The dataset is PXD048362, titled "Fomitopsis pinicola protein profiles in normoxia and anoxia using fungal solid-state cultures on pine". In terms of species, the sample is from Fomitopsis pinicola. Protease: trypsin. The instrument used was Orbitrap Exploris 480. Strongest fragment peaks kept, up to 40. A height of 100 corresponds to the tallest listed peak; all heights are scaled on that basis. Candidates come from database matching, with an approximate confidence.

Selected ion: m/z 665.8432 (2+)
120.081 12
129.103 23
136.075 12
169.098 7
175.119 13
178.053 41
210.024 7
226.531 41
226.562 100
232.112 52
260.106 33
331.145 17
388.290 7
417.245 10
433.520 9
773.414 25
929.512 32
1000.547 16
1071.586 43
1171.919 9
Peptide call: C[Carbamidomethyl]VAAGVGIADIER
Confidence: 99%
Precursor error: +0.6 ppm | Share of listed intensity explained: 47% | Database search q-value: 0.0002 | Measured neutral mass: 1329.672 Da | Stretches of unproven order: C1-V2, G5-V6, G7-D10, I11-E12
Peak assignments: 175.119 is y1; 417.245 is y3; 773.414 is y7; 929.512 is y9; 1000.547 is y10; 1071.586 is y11; 260.106 is b2; 331.145 is b3; 232.112 is a2